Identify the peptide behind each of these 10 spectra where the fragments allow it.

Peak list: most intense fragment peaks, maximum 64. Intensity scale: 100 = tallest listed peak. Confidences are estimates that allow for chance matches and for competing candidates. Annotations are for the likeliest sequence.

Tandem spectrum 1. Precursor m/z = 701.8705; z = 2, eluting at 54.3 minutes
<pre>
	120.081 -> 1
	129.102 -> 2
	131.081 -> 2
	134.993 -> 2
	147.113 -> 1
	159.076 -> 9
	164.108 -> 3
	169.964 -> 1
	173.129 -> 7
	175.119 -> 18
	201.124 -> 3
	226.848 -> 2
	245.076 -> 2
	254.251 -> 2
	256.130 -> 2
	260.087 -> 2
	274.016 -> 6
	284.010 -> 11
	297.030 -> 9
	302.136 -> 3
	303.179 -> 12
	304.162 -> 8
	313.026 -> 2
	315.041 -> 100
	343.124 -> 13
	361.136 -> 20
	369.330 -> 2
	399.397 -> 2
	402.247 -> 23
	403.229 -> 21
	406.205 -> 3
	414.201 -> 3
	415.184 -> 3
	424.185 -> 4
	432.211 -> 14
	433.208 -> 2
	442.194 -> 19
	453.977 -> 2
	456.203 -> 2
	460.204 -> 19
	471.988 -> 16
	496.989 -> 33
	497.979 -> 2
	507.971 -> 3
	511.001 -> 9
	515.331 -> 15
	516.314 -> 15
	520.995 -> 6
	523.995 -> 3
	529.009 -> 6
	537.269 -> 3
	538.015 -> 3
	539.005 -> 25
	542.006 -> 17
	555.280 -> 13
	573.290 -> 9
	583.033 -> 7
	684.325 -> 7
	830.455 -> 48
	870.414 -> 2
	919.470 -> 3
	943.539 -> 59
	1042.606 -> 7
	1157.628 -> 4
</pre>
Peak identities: 131.081 (a2); 159.076 (b2); 175.119 (y1); 260.087 (int GSD); 302.136 (int SDV); 303.179 (y2); 343.124 (b4-18); 361.136 (b4); 402.247 (y3); 432.211 (a5); 442.194 (b5-18); 460.204 (b5); 515.331 (y4); 555.280 (b6-18); 573.290 (b6); 684.325 (b7-18); 830.455 (y6); 943.539 (y7); 1042.606 (y8); 1157.628 (y9)
Candidates:
  TGSDVLQ[Deamidated]WIVQR (prob. 70%)
  TGSDVLQWIVQ[Deamidated]R (prob. 30%)

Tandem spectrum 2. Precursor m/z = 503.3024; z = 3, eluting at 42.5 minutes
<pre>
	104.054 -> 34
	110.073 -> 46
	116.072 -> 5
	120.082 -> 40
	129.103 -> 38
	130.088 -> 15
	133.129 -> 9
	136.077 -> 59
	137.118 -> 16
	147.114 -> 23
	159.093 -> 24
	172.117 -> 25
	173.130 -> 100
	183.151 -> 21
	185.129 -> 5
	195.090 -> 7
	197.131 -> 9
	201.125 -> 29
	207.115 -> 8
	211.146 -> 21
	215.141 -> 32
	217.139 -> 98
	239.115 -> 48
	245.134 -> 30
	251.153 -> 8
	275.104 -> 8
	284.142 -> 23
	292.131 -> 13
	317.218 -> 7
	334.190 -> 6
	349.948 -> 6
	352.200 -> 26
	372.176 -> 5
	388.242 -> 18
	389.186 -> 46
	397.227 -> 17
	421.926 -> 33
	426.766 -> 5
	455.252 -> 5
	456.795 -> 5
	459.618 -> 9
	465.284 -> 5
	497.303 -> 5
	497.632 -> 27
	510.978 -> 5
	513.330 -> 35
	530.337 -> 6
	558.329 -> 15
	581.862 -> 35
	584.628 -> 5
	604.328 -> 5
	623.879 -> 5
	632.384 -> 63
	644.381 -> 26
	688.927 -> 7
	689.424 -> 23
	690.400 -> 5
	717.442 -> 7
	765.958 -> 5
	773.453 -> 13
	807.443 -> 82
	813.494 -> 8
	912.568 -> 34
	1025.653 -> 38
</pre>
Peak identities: 104.054 (M immonium); 110.073 (H immonium); 129.103 (y1-18); 130.088 (y1-17); 147.114 (y1); 217.139 (a2); 245.134 (b2); 334.190 (int LTH-18); 352.200 (int LTH); 388.242 (y11^3+); 421.926 (y12^3+); 459.618 (y13^3+); 465.284 (int LTHL); 497.303 (prec-18^3+); 513.330 (y10^2+); 558.329 (y6); 581.862 (y11^2+); 632.384 (y12^2+); 688.927 (y13^2+); 813.494 (y8); 912.568 (y9); 1025.653 (y10)
Candidates:
  MLTHLVVRPGLGSK (prob. 99%)
Theoretical neutral mass: 1506.8705 Da; Backbone bonds with an ion: 8 of 13; Residues whose order the peaks leave open: V7-R8, P9-S13

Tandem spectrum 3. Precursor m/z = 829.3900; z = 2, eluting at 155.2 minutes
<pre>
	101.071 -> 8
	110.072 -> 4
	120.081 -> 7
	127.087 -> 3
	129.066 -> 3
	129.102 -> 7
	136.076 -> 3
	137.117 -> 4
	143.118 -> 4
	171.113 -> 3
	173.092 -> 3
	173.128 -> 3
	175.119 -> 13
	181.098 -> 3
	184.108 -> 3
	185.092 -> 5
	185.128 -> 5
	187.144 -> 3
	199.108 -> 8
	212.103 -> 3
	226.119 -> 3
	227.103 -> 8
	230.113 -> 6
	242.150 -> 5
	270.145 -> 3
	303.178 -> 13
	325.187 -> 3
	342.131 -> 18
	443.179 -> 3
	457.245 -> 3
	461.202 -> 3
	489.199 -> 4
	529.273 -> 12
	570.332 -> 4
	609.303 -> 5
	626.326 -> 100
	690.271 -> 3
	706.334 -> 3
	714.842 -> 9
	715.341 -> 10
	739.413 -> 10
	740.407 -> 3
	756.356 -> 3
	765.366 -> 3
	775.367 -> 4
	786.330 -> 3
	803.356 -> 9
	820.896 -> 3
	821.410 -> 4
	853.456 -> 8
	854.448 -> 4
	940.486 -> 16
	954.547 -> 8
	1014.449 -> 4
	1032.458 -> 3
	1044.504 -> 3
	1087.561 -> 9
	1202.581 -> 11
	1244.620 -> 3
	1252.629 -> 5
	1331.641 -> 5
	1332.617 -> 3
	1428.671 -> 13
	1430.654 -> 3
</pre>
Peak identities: 101.071 (a2); 120.081 (F immonium); 129.066 (b2); 171.113 (int TP-28); 173.092 (int AT); 175.119 (y1); 181.098 (int TP-18); 199.108 (int TP); 212.103 (b3-18); 227.103 (int PE); 230.113 (b3); 270.145 (int ATP); 303.178 (y2); 325.187 (int NLP); 342.131 (int PED); 443.179 (int TPED); 489.199 (int PEDF); 529.273 (y4); 609.303 (y5-17); 626.326 (y5); 690.271 (int PEDFSN); 706.334 (y12-17^2+); 714.842 (y12^2+); 715.341 (y12^2+ isotope); 739.413 (y6); 756.356 (y13-18^2+); 765.366 (y13^2+); 853.456 (y7); 940.486 (y8); 1014.449 (b10-18); 1032.458 (b10); 1087.561 (y9); 1202.581 (y10); 1428.671 (y12)
Candidates:
  GATPEDFSNLPPEQR (prob. 90%)
Theoretical neutral mass: 1656.7744 Da; Backbone bonds with an ion: 11 of 14; Residues whose order the peaks leave open: G1-A2, P4-E5, P12-E13

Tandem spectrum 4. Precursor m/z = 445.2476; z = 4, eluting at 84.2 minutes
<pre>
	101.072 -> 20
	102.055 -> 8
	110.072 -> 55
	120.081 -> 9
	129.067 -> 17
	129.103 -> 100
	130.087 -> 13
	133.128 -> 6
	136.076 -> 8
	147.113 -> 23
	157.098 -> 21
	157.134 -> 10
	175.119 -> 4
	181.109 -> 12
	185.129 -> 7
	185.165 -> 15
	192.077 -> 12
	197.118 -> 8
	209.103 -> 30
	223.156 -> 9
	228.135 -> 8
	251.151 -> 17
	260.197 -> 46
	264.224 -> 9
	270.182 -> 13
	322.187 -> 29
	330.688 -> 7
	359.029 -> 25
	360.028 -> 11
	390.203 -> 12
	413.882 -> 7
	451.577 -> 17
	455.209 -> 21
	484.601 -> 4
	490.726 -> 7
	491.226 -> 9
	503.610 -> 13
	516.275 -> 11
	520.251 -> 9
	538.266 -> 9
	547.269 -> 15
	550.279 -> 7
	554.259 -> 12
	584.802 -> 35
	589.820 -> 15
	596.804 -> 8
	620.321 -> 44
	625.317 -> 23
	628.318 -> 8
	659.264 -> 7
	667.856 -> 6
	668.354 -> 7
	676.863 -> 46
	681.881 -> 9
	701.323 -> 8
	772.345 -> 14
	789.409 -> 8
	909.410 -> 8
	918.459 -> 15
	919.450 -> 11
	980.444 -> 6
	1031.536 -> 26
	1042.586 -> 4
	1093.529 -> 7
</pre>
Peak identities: 102.055 (E immonium); 110.072 (H immonium); 129.103 (y1-18); 130.087 (y1-17); 147.113 (y1); 228.135 (int AGV); 260.197 (y2); 270.182 (int GVL); 322.187 (int LAH); 330.688 (y5^2+); 390.203 (y9^3+); 413.882 (y10^3+); 451.577 (y11^3+); 484.601 (y12^3+); 503.610 (y13^3+); 516.275 (y8^2+); 584.802 (y9^2+); 620.321 (y10^2+); 667.856 (y11-18^2+); 668.354 (y11-17^2+); 676.863 (y11^2+); 789.409 (y6); 918.459 (y7); 1031.536 (y8)
Candidates:
  [Acetyl]-RAGVLAHLEEERDLK (prob. 99%)
Theoretical neutral mass: 1776.9482 Da; Backbone bonds with an ion: 11 of 14; Residues whose order the peaks leave open: R1-A2, E11-D13

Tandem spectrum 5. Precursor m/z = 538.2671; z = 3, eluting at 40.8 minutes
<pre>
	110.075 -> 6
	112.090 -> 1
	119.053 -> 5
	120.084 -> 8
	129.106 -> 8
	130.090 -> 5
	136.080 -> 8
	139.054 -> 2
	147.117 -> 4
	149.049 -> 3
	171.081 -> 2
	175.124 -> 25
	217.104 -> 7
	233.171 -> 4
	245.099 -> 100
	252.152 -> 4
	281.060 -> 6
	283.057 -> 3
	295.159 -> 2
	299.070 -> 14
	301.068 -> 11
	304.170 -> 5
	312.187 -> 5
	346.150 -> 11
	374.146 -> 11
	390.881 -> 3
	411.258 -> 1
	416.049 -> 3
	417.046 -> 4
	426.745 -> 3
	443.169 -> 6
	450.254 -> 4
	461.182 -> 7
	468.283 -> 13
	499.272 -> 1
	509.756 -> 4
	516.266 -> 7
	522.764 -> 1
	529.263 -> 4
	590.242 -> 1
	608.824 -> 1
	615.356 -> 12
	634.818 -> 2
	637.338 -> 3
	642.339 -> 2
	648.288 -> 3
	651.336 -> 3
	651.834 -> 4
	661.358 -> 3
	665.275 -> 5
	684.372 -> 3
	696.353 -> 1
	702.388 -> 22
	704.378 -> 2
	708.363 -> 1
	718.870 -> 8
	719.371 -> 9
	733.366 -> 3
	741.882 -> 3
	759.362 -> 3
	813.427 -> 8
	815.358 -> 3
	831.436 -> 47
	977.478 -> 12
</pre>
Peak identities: 450.254 (y4-18)
Candidates:
  [Carbamyl]-KFSRGYESFGVHR (prob. 50%)
  K[Carbamyl]FSRGYESFGVHR (prob. 5%)
  anything else (prob. 45%)

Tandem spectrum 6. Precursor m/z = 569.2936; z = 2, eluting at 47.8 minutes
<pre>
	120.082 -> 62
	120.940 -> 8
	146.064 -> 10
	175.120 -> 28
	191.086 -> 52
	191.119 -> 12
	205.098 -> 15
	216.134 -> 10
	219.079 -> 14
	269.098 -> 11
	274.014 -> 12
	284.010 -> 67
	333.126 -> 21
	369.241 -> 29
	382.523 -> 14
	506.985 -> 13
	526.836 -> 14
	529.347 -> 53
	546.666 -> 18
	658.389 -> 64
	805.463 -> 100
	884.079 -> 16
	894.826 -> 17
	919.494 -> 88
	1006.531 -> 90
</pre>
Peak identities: 120.082 (F immonium); 175.120 (y1); 191.086 (a2); 219.079 (b2); 333.126 (b3); 529.347 (y4); 658.389 (y5); 805.463 (y6); 919.494 (y7); 1006.531 (y8)
Candidates:
  MSNFEQLLR (prob. 99%)
Theoretical neutral mass: 1136.5648 Da; Backbone bonds with an ion: 6 of 8; Residues whose order the peaks leave open: Q6-L8

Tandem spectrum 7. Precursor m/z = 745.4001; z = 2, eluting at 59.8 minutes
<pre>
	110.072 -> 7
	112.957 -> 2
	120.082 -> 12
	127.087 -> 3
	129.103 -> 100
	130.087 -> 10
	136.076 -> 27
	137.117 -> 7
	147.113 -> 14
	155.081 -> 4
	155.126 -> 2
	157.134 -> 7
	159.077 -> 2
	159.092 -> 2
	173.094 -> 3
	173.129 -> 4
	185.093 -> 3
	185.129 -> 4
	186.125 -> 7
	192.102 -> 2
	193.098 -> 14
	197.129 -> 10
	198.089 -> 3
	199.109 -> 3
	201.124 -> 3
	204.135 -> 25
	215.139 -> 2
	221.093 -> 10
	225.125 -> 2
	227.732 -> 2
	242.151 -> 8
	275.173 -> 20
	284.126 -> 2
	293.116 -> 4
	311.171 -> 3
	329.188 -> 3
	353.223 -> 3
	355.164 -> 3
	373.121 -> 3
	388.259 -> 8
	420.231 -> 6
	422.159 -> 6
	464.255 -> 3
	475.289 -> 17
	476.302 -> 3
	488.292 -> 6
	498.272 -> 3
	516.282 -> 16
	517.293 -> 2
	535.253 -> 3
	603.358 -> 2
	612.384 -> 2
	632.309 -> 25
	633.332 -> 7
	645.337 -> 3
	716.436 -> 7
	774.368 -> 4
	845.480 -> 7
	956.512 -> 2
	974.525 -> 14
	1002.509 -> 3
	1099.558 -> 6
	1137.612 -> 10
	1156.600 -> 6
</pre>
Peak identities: 129.103 (y1-18); 130.087 (y1-17); 136.076 (Y immonium); 147.113 (y1); 186.125 (y2-18); 197.129 (a2); 204.135 (y2); 225.125 (b2); 242.151 (int LAG); 275.173 (y3); 353.223 (b3); 388.259 (y4); 422.159 (int YEE); 475.289 (y5); 488.292 (a4); 498.272 (b4-18); 516.282 (b4); 603.358 (y6); 633.332 (y11^2+); 645.337 (b5); 716.436 (y7); 774.368 (b6); 845.480 (y8); 956.512 (y9-18); 974.525 (y9)
Candidates:
  [Gln->pyro-Glu]-QIKYEELQSLAGK (prob. 99%)
Theoretical neutral mass: 1488.7824 Da; Backbone bonds with an ion: 11 of 12; Residues whose order the peaks leave open: Q1-I2

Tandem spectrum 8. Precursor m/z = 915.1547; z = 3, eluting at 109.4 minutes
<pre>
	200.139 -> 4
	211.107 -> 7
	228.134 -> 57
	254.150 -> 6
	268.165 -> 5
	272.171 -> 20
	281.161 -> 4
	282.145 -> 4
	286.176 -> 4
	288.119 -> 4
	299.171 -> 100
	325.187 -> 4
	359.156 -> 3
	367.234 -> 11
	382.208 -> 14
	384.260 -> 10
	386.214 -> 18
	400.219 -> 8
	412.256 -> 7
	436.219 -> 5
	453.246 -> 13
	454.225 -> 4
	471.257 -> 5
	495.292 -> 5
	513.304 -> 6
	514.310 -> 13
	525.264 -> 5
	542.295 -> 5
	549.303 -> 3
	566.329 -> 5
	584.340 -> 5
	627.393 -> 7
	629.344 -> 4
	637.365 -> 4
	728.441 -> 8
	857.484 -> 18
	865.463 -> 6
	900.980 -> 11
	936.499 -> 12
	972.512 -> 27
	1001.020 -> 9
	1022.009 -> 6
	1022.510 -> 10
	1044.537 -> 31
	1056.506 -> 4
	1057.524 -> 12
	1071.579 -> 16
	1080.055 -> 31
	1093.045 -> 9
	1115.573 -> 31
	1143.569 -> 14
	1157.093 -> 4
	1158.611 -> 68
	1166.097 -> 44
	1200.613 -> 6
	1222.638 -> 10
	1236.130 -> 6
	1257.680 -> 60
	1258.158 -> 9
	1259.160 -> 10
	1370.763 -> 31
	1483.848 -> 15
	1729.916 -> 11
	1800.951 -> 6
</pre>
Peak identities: 200.139 (a2); 211.107 (b2-17); 228.134 (b2); 268.165 (int ALT-18); 281.161 (b3-18); 282.145 (b3-17); 286.176 (int ALT); 288.119 (int ASE); 299.171 (b3); 359.156 (int AASE); 384.260 (a4); 400.219 (int NALT); 412.256 (b4); 495.292 (b5-18); 513.304 (b5); 566.329 (b6-18); 584.340 (b6); 637.365 (b7-18); 1158.611 (y10)
Candidates:
  INALTAASEAAC[Carbamidomethyl]LIVSVDETIKNPRS (prob. 55%)
  INALTAASEAAC[Carbamidomethyl]LISVVDETIKNPRS (prob. 5%)
  anything else (prob. 40%)

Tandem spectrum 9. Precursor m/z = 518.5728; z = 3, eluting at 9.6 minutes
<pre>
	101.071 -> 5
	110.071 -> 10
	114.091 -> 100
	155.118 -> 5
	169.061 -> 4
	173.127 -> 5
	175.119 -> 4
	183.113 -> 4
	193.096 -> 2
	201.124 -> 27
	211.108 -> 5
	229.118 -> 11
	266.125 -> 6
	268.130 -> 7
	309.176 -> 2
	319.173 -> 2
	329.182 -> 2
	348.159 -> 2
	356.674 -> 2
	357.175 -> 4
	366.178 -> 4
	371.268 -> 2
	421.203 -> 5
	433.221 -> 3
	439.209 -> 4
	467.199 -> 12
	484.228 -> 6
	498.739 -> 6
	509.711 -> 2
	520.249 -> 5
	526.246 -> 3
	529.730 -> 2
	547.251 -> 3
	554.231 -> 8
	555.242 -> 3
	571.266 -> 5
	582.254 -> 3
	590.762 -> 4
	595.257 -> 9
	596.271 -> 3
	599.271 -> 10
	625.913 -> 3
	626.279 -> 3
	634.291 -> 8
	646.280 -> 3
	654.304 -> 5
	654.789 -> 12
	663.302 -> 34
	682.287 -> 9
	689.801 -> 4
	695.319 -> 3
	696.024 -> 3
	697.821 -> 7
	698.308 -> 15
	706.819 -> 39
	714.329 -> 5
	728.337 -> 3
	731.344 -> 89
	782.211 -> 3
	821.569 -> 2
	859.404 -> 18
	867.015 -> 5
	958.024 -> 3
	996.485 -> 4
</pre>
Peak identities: 101.071 (Q immonium); 110.071 (H immonium); 114.091 (a1); 175.119 (y1); 201.124 (a2); 211.108 (b2-18); 229.118 (b2); 266.125 (int HQ); 268.130 (b3-18); 319.173 (y3); 329.182 (a4); 348.159 (b7^2+); 357.175 (b4); 366.178 (y7^2+); 421.203 (y8-18^2+); 433.221 (y4); 467.199 (int SNHQ); 498.739 (y9^2+); 520.249 (y5); 590.762 (y11-17^2+); 599.271 (y11^2+); 626.279 (y12-17^2+); 634.291 (y6); 654.789 (y13-17^2+); 663.302 (y13^2+); 698.308 (y14-17^2+); 706.819 (y14^2+); 731.344 (y7); 859.404 (y8)
Candidates:
  [Acetyl]-VSGASNHQPNSNSGR (prob. 99%)
Theoretical neutral mass: 1552.6978 Da; Backbone bonds with an ion: 11 of 14; Residues whose order the peaks leave open: G3-A4, S5-N6, S13-G14

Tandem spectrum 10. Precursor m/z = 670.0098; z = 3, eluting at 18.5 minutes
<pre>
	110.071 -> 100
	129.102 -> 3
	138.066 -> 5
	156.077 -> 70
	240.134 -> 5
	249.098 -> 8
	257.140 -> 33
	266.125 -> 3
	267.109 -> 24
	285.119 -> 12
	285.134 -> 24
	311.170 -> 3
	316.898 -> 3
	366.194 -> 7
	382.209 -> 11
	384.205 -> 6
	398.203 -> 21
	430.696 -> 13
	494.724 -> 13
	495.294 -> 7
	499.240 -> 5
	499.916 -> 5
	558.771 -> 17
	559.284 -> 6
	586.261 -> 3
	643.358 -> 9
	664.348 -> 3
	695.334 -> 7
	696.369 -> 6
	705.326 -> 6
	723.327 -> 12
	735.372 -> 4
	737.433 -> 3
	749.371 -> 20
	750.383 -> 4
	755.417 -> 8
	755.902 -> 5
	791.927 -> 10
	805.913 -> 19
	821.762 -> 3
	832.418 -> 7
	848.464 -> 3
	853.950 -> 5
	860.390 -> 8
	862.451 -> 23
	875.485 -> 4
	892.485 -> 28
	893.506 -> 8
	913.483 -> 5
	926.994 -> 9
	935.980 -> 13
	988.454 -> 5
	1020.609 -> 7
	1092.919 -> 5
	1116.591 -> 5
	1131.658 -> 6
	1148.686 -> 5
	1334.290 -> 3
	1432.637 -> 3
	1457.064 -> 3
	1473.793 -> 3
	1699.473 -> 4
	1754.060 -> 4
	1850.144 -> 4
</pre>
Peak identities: 110.071 (H immonium); 138.066 (y1-18); 156.077 (y1); 257.140 (a2); 266.125 (int HQ); 267.109 (y2-18); 285.119 (y2); 285.134 (b2); 311.170 (int PVN); 366.194 (b3-18); 382.209 (int PVNA); 384.205 (b3); 398.203 (y3); 430.696 (b7^2+); 494.724 (b8^2+); 495.294 (int PVNAI); 499.240 (b4); 558.771 (b9^2+); 586.261 (b5); 643.358 (y11^2+); 696.369 (y6); 705.326 (b12-17^2+); 723.327 (b6); 749.371 (b13^2+); 805.913 (b14^2+); 853.950 (b15-17^2+); 860.390 (b7); 862.451 (b15^2+); 892.485 (y8); 926.994 (b16^2+); 935.980 (y16^2+); 988.454 (b8)
Candidates:
  HFVDSHHQKPVNAIIEH (prob. 99%)
Theoretical neutral mass: 2007.0075 Da; Backbone bonds with an ion: 14 of 16; Residues whose order the peaks leave open: P10-V11, N12-A13

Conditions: Organism of origin: Homo sapiens. For these spectra the fragmentation method was HCD.